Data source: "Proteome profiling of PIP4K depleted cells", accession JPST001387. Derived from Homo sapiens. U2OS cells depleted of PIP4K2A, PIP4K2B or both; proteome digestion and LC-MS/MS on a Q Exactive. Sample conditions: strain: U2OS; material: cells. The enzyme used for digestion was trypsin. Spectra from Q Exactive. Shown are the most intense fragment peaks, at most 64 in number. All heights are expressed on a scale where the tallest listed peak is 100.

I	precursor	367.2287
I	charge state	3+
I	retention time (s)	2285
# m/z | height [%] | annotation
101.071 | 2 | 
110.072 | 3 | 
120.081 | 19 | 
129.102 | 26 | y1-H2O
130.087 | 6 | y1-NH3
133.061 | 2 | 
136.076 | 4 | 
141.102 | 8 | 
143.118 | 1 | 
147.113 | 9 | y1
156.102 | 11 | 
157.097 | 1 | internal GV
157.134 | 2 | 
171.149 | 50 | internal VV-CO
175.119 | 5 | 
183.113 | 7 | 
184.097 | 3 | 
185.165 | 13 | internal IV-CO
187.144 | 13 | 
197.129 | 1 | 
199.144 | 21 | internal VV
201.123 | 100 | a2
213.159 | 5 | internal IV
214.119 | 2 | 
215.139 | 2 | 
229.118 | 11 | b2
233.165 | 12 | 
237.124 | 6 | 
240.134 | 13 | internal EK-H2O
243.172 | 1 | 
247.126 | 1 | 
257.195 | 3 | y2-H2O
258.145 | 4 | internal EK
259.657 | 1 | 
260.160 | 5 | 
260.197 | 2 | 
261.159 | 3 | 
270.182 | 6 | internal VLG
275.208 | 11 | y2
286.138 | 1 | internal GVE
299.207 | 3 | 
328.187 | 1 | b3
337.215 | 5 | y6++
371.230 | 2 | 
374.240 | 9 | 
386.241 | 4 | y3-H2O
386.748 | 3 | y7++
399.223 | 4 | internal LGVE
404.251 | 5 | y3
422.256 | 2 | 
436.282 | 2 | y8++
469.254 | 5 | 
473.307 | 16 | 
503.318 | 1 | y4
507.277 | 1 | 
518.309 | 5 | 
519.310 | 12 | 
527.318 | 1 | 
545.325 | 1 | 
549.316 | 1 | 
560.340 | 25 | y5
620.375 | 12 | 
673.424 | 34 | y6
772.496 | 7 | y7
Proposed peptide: DIVVLGVEKK 0.99
Modified residues: none | Calculated mass: 1098.6649 Da | Error: -0.5 ppm | Intensity explained: 66% | Cleavages seen: 8 of 9 | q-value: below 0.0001 | Organism: Homo sapiens | Stretches of unproven order: D1-I2